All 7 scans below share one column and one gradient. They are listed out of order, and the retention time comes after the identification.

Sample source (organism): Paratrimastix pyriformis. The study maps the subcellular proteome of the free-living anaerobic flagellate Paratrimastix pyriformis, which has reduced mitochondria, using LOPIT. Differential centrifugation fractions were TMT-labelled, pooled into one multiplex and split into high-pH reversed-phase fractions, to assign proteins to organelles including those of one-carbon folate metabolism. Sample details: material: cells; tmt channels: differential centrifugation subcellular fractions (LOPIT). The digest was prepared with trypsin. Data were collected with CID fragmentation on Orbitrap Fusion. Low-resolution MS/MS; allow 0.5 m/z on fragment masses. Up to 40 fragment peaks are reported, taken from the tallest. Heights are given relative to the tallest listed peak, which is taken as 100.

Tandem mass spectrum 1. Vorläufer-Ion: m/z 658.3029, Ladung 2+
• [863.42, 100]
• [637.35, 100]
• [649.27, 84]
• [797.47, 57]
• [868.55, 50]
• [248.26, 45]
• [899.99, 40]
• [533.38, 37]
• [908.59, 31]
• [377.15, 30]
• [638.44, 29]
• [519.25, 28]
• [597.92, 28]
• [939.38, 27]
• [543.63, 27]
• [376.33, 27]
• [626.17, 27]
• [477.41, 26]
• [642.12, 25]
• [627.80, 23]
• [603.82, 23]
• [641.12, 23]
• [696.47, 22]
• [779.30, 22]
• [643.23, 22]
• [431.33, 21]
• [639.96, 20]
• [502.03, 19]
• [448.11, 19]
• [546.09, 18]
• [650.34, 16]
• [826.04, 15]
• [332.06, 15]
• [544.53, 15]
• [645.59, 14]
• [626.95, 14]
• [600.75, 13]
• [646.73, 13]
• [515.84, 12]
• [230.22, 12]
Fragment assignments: 230.22 (b2) | 376.33 (y1) | 377.15 (b3) | 448.11 (b4) | 477.41 (y2) | 519.25 (b5) | 600.75 (y8^2) | 637.35 (y3) | 638.44 (y3 isotope) | 649.27 (precursor-18^2) | 797.47 (y4) | 868.55 (y5) | 939.38 (y6)
Assignment: DNFAAC[+57.0215]C[+57.0215]TK[+229.1629] [0.99]
RT (min): 54.1

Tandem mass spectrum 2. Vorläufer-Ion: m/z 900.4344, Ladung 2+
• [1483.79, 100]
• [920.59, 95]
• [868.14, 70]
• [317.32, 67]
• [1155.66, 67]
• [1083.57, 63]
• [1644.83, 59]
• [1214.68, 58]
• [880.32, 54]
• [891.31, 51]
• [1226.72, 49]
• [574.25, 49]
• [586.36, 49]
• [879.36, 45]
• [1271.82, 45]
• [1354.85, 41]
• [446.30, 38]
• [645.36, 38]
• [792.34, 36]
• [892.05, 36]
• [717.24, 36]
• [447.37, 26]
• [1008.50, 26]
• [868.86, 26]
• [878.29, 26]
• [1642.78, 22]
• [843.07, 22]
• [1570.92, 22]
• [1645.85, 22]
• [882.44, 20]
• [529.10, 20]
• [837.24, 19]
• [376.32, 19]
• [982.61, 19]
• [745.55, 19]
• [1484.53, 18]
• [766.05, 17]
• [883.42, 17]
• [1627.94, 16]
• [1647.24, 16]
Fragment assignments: 317.32 (y3 or b1) | 446.30 (b2) | 529.10 (y5) | 574.25 (b3) | 586.36 (y6) | 645.36 (b4) | 717.24 (y7) | 792.34 (b5) | 880.32 (y8) | 891.31 (precursor-18^2) | 920.59 (b6) | 1008.50 (y9) | 1083.57 (b7) | 1155.66 (y10) | 1214.68 (b8) | 1226.72 (y11) | 1271.82 (b9) | 1354.85 (y12) | 1483.79 (y13)
Assignment: [+229.1629]-SEQAFQYMGPDAAR [0.99]
RT (min): 85.7

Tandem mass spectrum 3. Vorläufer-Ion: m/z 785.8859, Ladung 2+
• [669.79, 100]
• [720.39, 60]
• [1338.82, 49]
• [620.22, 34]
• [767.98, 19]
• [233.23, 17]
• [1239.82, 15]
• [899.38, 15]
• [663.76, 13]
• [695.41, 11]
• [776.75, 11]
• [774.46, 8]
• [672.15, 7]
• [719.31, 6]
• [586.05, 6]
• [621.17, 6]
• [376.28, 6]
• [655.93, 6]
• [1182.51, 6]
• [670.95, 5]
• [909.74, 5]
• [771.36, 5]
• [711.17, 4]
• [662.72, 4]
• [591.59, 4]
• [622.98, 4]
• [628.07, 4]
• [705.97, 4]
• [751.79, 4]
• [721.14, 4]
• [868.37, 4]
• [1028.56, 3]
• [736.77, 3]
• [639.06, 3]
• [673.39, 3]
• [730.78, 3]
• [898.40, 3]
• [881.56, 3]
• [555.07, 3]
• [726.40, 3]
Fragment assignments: 233.23 (y2) | 776.75 (precursor-18^2) | 881.56 (b5-18) | 899.38 (b5) | 1182.51 (b7) | 1239.82 (b8) | 1338.82 (b9)
Assignment: [+229.1629]-EFDYDPWGVTL [0.99]
RT (min): 168.8

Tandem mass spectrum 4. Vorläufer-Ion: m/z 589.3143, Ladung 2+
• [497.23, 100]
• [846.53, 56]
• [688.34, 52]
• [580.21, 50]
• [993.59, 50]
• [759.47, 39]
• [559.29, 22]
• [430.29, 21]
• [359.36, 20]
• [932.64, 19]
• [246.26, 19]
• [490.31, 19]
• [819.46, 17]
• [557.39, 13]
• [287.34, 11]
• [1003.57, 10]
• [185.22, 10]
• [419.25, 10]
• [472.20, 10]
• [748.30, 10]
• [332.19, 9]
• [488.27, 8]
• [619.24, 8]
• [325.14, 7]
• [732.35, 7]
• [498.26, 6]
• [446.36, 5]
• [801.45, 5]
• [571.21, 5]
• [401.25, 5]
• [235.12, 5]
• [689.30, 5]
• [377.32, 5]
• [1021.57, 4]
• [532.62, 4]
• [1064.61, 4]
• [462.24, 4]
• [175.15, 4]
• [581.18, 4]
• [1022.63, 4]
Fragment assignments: 175.15 (y1) | 185.22 (b2) | 246.26 (y2) | 332.19 (b3) | 359.36 (y3) | 401.25 (b4-18) | 419.25 (b4) | 430.29 (y4) | 462.24 (a5) | 488.27 (y9-18^2) | 490.31 (b5) | 497.23 (y9^2) | 559.29 (y5) | 580.21 (precursor-18^2) | 619.24 (b6) | 688.34 (y6) | 689.30 (y6 isotope) | 748.30 (b7) | 759.47 (y7) | 801.45 (b8-18) | 819.46 (b8) | 846.53 (y8) | 932.64 (b9) | 993.59 (y9) | 1003.57 (b10) | 1064.61 (y10)
Assignment: LAFSAEEAIAR [0.99]
RT (min): 80.6

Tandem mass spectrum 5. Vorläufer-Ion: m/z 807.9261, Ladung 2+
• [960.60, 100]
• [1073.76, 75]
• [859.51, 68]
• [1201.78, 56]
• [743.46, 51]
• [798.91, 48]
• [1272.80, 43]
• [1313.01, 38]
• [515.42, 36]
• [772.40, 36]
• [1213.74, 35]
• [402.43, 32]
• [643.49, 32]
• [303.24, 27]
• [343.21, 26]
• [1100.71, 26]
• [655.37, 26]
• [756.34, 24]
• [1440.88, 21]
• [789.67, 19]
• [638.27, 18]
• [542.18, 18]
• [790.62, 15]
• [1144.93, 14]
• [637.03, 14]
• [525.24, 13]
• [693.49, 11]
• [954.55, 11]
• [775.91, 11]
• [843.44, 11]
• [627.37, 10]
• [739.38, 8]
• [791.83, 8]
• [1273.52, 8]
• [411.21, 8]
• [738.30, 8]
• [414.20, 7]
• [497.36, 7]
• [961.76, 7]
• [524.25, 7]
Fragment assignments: 303.24 (y2) | 343.21 (b3) | 402.43 (y3) | 414.20 (b4) | 497.36 (y4-18) | 515.42 (y4) | 524.25 (b6-18) | 525.24 (b6-17) | 542.18 (b6) | 627.37 (a7) | 637.03 (y12^2) | 638.27 (b7-17) | 643.49 (y5) | 655.37 (b7) | 693.49 (y13^2) | 738.30 (b8-18) | 739.38 (b8-17) | 756.34 (b8) | 772.40 (y6) | 798.91 (precursor-18^2) | 843.44 (b9) | 859.51 (y7) | 954.55 (b10-18) | 960.60 (y8) | 961.76 (y8 isotope) | 1073.76 (y9) | 1100.71 (b11) | 1144.93 (y10) | 1201.78 (y11) | 1213.74 (b12) | 1272.80 (y12) | 1313.01 (b13) | 1440.88 (b14)
Assignment: NDIAGALTSEQLVQR [0.99]
RT (min): 91.7

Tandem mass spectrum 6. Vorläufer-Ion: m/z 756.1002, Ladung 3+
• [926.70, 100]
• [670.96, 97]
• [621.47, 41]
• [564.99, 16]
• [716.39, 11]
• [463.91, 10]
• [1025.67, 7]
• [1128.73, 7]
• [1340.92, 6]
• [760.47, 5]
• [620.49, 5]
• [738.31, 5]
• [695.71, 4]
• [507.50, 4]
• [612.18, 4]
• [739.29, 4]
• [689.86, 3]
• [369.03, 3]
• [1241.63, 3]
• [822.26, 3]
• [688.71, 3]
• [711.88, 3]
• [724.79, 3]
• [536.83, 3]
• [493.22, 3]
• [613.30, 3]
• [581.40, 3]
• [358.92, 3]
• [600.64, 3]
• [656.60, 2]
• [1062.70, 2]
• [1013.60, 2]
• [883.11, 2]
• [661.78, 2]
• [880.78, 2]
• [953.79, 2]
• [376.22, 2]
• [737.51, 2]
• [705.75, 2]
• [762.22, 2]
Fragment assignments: 358.92 (y6^2) | 463.91 (y8^2) | 564.99 (b9^2) | 621.47 (b10^2) | 670.96 (b11^2) | 716.39 (y6) | 760.47 (b5) | 926.70 (y8) | 1013.60 (b8) | 1025.67 (y9) | 1128.73 (b9) | 1241.63 (b10) | 1340.92 (b11)
Assignment: [+229.1629]-LGNVFPGVDLVPLPMEALR [0.99]
RT (min): 177.4

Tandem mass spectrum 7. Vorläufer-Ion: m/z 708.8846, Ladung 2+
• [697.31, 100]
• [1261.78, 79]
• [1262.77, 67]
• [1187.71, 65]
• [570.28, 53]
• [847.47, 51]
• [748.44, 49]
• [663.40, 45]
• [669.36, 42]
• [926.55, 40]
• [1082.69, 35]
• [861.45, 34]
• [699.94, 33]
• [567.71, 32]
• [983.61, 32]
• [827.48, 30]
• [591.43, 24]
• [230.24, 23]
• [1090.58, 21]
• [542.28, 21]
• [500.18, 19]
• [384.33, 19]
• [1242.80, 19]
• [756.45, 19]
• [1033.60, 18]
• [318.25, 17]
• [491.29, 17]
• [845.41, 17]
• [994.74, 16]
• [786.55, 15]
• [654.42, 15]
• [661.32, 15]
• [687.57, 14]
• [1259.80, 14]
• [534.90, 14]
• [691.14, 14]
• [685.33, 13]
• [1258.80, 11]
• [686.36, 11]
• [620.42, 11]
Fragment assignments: 318.25 (y2-17) | 384.33 (b2) | 491.29 (y4) | 542.28 (a3) | 570.28 (b3) | 661.32 (y6) | 669.36 (b4) | 699.94 (precursor-18^2) | 748.44 (y7) | 756.45 (b5) | 827.48 (b6) | 847.47 (y8) | 926.55 (b7) | 983.61 (b8) | 1033.60 (y9) | 1082.69 (b9) | 1090.58 (y10) | 1242.80 (b10)
Assignment: [+229.1629]-PGWVSAVGVC[+57.0215]R [0.99]
RT (min): 93.8